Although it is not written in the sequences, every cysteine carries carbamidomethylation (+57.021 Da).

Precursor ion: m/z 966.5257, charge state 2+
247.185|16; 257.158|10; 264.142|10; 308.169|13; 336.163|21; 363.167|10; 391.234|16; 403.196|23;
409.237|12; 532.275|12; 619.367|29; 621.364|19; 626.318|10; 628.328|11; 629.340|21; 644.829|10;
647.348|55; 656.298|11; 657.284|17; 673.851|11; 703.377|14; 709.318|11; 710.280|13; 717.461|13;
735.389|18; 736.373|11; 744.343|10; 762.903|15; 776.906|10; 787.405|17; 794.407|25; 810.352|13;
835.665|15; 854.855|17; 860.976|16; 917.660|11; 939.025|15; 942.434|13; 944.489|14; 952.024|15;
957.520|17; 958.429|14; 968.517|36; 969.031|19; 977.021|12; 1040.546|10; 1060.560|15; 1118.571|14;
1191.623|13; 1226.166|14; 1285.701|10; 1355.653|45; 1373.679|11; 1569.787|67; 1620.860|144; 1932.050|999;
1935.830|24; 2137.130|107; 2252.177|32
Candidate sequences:
  [+26.0157]-VSVPTHPEAVGDASLTVVK (prob. 0.35)
Precursor neutral mass: 1931.037 Da
Assigned peaks: 717.461 y7, 1285.701 y13, 1620.860 y16, 409.237 b4, 647.348 b6, 944.489 b9, 1373.679 b14, 794.407 b16^2, 703.377 y14-NH3^2, 391.234 b4-H2O, 629.340 b6-H2O, 1355.653 b14-H2O, 1569.787 b16-H2O, 957.520 p-H2O^2, 1932.050 p

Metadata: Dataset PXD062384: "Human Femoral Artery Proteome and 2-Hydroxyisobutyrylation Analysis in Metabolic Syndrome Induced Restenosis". The analysed material came from Homo sapiens. Protease for the digest: trypsin. Instrument | timsTOF Pro. The peak lists were processed by MaxQuant, which moves fragments of known charge to their 1+ m/z.